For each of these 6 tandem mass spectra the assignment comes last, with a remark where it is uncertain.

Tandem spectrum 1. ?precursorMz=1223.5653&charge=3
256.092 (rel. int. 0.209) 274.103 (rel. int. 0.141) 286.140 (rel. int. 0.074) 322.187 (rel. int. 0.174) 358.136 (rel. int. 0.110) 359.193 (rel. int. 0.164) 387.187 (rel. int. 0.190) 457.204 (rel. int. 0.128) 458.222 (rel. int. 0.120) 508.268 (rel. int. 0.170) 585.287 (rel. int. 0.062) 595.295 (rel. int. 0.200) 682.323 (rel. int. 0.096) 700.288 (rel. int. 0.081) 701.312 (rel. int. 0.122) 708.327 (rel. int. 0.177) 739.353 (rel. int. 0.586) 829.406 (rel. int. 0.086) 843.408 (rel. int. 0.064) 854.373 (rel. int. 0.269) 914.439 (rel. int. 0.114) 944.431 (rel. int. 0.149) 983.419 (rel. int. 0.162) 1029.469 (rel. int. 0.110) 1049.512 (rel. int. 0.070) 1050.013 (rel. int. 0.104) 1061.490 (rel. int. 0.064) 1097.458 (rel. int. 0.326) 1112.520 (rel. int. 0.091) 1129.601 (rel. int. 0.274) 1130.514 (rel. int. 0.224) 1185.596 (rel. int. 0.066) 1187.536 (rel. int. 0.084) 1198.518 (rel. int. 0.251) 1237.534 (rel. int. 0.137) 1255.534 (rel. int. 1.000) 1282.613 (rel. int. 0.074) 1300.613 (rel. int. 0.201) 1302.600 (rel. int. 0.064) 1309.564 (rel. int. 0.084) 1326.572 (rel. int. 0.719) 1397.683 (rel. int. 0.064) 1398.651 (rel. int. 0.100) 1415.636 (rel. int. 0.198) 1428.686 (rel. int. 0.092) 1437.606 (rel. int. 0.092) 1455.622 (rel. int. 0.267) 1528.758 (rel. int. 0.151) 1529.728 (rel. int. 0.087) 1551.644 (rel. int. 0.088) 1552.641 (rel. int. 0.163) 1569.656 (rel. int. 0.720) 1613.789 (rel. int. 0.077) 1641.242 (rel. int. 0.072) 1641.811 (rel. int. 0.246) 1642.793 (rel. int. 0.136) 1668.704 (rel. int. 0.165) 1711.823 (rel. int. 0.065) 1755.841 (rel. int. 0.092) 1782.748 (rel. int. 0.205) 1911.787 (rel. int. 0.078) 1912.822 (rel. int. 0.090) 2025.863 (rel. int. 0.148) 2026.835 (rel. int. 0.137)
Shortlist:
  DTGIANEKDWGIDLLNENVNEAGTNEDGSSWFR with an M+2 precursor | 95%
Mods: none | Backbone bonds with an ion: 28 of 32
Matched peaks:
y11	1255.534
y14	1569.656
y12	1326.572
y6	739.353
y9	1097.458
y7	854.373
y13	1455.622
y10	1198.518
b15	1641.811
b10	1130.514
b3-H2O	256.092
y16	1782.748
b12	1300.613
y4	595.295
b13	1415.636
b4	387.187
b13++	708.327
y2	322.187
y3	508.268
y15	1668.704
a4	359.193
y14-NH3	1552.641
y8	983.419
b14	1528.758
b9	944.431
y18	2025.863
b3	274.103
y11-H2O	1237.534
internal NENV	457.204
b7	701.312
b5	458.222
internal NEN	358.136
b19++ 13C	1050.013
b26-NH3++	1398.651
y5	682.323
y13-H2O	1437.606
b16	1755.841
b10-H2O	1112.520
y14-H2O	1551.644
b8	829.406
b11	1187.536
y12-NH3	1309.564
y17	1911.787
b12-H2O	1282.613
internal GID	286.140
b19++	1049.512

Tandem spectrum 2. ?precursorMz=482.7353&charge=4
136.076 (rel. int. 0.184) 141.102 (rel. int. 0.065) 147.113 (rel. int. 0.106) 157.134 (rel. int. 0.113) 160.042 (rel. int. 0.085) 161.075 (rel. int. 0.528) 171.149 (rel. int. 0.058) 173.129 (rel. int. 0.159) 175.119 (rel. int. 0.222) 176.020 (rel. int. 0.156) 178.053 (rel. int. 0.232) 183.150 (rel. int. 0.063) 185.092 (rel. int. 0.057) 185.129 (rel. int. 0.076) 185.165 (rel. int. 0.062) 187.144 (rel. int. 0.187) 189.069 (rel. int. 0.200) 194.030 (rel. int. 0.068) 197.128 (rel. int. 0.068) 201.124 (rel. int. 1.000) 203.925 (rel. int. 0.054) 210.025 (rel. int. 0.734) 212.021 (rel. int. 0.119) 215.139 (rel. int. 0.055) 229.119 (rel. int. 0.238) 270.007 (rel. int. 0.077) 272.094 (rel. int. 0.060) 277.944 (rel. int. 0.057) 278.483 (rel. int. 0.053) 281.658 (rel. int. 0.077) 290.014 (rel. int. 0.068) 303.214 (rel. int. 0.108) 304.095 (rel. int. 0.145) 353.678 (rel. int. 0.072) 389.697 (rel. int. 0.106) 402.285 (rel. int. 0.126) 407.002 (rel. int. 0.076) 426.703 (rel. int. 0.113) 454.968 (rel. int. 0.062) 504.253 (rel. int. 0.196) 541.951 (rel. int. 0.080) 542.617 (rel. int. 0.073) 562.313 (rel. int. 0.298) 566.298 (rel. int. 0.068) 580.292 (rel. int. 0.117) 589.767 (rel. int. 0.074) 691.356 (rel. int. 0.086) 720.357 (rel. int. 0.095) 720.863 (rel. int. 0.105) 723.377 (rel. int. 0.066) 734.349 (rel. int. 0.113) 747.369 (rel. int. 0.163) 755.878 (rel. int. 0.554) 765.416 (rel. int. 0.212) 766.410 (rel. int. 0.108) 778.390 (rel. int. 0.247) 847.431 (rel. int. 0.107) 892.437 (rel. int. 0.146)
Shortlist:
  GMDLADRYINSEC[Carbamidomethyl]VKR with an M+1 precursor | 99%
Mods: carbamidomethylation on C13 | Backbone bonds with an ion: 11 of 15
Matched peaks:
internal DL-CO	201.124
y12++	755.878
a2	161.075
y4	562.313
y6	778.390
internal DL	229.119
y1	175.119
b2	189.069
y12+++	504.253
immonium Y	136.076
y12-NH3++	747.369
y7	892.437
b3	304.095
y3	402.285
y14+++	580.292
internal LA-CO	157.134
y2	303.214
y6++	389.697
y11++ 13C	720.863
y11++	720.357
y5	691.356
y13+++	541.951
y4++	281.658
internal LA	185.129

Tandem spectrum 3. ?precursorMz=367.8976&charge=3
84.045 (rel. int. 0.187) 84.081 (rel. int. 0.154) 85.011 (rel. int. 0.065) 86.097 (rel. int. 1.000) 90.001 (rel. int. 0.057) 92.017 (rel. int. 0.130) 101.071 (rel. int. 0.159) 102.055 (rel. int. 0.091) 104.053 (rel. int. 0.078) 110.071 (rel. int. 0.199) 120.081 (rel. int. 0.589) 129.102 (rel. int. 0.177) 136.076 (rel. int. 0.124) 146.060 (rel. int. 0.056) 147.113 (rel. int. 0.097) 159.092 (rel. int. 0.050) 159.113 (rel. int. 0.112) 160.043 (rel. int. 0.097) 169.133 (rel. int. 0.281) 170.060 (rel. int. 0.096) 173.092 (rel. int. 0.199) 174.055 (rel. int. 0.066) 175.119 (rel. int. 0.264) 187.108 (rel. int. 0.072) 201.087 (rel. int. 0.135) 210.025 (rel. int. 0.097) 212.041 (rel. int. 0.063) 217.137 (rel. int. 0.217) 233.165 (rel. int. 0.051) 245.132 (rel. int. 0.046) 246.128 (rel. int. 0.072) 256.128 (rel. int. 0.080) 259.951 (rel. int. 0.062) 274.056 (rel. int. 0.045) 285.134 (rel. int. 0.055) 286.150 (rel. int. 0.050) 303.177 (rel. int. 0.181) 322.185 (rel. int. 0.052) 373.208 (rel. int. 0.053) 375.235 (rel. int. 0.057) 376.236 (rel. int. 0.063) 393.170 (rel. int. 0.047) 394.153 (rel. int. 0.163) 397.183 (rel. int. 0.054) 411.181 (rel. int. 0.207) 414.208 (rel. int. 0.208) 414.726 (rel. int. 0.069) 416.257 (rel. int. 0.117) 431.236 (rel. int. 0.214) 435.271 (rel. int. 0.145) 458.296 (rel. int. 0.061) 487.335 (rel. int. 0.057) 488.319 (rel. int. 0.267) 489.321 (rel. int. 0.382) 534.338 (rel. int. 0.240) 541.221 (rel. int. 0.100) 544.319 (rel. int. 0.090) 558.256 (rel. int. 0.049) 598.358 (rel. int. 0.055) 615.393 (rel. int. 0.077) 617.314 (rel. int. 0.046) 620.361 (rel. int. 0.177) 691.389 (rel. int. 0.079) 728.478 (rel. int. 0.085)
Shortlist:
  VSSVLQAIRK with an M+1 precursor | 75%
Matched peaks:
immonium L/I	86.097
immonium Q-NH3	84.045
y1-H2O	129.102
immonium Q	101.071
immonium K-NH3	84.081
a2	159.113
y1	147.113
y6	728.478
b3-H2O	256.128
y5	615.393
b2	187.108
y4	487.335
b4	373.208

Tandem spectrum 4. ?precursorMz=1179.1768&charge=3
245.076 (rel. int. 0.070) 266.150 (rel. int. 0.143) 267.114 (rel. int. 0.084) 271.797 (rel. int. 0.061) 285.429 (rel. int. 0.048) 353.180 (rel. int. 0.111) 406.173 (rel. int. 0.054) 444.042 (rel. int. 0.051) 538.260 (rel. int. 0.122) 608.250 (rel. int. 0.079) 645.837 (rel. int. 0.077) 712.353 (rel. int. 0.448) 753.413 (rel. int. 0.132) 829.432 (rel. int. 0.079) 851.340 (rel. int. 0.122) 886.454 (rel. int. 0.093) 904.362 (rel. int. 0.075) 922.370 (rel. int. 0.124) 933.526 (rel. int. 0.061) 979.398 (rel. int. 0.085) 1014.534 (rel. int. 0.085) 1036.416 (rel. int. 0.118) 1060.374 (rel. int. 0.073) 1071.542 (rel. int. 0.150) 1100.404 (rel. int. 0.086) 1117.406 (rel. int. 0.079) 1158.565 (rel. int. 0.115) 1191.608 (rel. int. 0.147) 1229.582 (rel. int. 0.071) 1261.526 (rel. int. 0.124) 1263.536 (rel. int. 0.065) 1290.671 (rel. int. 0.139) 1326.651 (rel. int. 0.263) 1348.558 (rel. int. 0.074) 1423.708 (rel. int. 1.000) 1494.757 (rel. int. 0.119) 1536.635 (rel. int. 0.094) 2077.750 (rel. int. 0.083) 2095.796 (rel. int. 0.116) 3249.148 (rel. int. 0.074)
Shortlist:
  MYQGGAGGEAGGPGASGM[Oxidation]DEDEAPPASGGAGPKIEEVD with an M+1 precursor | 90%
Mods: oxidation on M18 | Backbone bonds with an ion: 14 of 37
Matched peaks:
y15	1423.708
y15++	712.353
y14	1326.651
y11	1071.542
internal APP	266.150
b10	922.370
b15	1261.526
b9	851.340
y16	1494.757
b12	1036.416
y12	1158.565
internal PPAS	353.180
y8	886.454
b11	979.398
a2	267.114
y7	829.432
b6	608.250
b10-H2O	904.362
b16	1348.558
internal DE	245.076
internal YQGG	406.173

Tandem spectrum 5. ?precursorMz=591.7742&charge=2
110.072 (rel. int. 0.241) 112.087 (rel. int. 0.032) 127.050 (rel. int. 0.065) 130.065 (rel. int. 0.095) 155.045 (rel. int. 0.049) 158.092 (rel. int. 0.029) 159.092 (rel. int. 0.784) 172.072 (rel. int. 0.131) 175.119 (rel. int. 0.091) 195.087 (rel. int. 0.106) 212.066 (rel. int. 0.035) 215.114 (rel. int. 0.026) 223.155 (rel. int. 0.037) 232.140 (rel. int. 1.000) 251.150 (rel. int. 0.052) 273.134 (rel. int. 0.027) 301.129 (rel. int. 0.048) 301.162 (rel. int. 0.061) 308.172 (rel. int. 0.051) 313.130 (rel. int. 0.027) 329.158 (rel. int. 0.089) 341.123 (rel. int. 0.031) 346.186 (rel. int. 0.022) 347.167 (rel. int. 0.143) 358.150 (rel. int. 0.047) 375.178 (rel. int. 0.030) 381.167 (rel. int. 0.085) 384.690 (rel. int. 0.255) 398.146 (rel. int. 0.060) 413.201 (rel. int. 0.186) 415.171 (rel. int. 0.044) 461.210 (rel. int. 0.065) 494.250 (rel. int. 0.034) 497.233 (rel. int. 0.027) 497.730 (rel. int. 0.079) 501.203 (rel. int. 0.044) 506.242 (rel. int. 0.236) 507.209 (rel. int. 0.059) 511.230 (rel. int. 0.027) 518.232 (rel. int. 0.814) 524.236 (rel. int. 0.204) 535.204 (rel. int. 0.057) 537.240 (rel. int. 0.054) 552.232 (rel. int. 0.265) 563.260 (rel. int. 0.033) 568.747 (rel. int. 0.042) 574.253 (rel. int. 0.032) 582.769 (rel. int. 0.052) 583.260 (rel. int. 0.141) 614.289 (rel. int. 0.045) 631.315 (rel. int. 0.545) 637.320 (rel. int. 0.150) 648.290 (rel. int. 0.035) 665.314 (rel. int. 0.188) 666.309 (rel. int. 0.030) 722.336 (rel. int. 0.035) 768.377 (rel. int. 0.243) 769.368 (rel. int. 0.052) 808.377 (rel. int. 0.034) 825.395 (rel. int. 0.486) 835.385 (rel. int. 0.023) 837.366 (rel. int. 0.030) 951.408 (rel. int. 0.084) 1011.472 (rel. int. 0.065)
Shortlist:
  GNWGHIGNN[Deamidated]GR | 98%
Mods: deamidation on N9 | Backbone bonds with an ion: 10 of 10
Matched peaks:
y2	232.140
y5	518.232
immonium W	159.092
y6	631.315
y8	825.395
b5	552.232
y7++	384.690
y7	768.377
immonium H	110.072
y9++	506.242
a5	524.236
b6	665.314
y8++	413.201
a6	637.320
y3	347.167
parent-NH3++	583.260
b2	172.072
internal GH	195.087
y1	175.119
y3-H2O	329.158
internal WGH	381.167
b9	951.408
y9-NH3++	497.730
y9	1011.472
y4	461.210
b4-NH3	398.146
b5-NH3	535.204
parent-H2O++	582.769
internal HI	251.150
internal GHI	308.172
b2-NH3	155.045
internal NW	301.129
b3	358.150
y6-NH3	614.289
b4	415.171
y5-NH3	501.203
internal HI-CO	223.155
b6-NH3	648.290
b7	722.336
internal WGHI	494.250
y8-NH3	808.377
y10++	563.260
immonium R-NH3	112.087
b3-NH3	341.123
y1-NH3	158.092
internal NW-CO	273.134
y2-NH3	215.114

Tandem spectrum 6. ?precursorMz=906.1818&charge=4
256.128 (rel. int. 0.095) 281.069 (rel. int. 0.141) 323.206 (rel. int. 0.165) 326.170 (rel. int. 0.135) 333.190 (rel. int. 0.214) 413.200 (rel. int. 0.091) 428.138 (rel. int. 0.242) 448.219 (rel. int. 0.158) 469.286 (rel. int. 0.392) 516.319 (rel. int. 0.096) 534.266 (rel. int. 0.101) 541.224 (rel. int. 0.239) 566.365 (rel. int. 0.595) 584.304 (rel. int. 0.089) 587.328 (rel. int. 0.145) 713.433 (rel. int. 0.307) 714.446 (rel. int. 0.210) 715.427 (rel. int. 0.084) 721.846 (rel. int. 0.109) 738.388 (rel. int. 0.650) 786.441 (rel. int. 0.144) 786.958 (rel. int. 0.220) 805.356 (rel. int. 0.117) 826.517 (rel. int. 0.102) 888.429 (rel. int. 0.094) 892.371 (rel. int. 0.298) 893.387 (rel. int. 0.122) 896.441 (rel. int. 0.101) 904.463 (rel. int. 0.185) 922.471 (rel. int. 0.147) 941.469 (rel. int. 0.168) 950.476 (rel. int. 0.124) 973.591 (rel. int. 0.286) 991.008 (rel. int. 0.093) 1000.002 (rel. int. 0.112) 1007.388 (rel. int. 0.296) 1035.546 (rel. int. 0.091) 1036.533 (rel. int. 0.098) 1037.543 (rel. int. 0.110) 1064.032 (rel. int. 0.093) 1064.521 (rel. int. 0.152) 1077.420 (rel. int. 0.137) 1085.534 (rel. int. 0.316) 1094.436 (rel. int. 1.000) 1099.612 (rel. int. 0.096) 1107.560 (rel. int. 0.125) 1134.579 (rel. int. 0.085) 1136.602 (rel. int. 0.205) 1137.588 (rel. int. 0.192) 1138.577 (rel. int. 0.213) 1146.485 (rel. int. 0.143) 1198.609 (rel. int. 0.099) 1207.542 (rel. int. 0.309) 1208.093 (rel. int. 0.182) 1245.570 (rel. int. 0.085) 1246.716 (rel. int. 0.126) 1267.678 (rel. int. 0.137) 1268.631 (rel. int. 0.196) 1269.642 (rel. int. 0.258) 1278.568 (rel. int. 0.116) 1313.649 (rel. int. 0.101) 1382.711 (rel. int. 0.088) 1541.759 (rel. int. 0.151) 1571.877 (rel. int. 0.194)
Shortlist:
  RAQLPGDPSYIDEVEKTVQSEAISDSNNEDWK with an M+1 precursor | 98%
Mods: none | Backbone bonds with an ion: 20 of 31
Matched peaks:
y9	1094.436
b7	738.388
b4	469.286
b10	1085.534
y10	1207.542
y7	892.371
y8	1007.388
y2	333.190
b9-H2O	904.463
b17-H2O++	941.469
y3	448.219
b14	1541.759
b9	922.471
y9-NH3	1077.420
b20++	1107.560
b17++	950.476
y6	805.356
y11	1278.568
b18++	1000.002
b13++	721.846
b10-H2O++	534.266
b12	1313.649
b11	1198.609
b19++	1064.032
b18-H2O++	991.008

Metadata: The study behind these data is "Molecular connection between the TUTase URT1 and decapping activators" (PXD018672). The sample material stems from Arabidopsis thaliana. The peptides come from proteins digested with trypsin.